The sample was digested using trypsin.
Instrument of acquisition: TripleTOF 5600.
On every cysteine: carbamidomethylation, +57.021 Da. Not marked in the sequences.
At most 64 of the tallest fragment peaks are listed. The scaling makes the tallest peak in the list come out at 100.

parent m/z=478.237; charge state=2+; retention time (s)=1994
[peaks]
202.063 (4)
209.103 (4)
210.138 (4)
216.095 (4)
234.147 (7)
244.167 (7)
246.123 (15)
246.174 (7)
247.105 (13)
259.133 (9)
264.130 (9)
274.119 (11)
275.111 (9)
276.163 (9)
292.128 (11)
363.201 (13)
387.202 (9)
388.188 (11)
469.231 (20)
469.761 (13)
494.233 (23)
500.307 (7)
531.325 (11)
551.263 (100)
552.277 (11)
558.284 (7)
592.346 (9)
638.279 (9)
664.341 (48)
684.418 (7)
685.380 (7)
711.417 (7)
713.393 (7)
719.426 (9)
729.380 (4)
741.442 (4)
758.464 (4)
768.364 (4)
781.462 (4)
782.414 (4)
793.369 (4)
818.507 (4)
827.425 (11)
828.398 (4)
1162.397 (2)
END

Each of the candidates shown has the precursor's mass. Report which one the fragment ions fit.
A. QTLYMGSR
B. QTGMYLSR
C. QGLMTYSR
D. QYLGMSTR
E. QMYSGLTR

Choice D (QYLGMSTR). In terms of matched b and y ions, the counts are 0 for A, 0 for B, 0 for C, 6 for D and 1 for E.

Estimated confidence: firm, 99%
Interpreted peaks: 264.130 (a2), 274.119 (b2-H2O), 276.163 (y2), 292.128 (b2), 363.201 (y3), 387.202 (b3-H2O), 388.188 (b3-NH3), 469.231 (p-H2O²⁺), 494.233 (y4), 551.263 (y5), 664.341 (y6)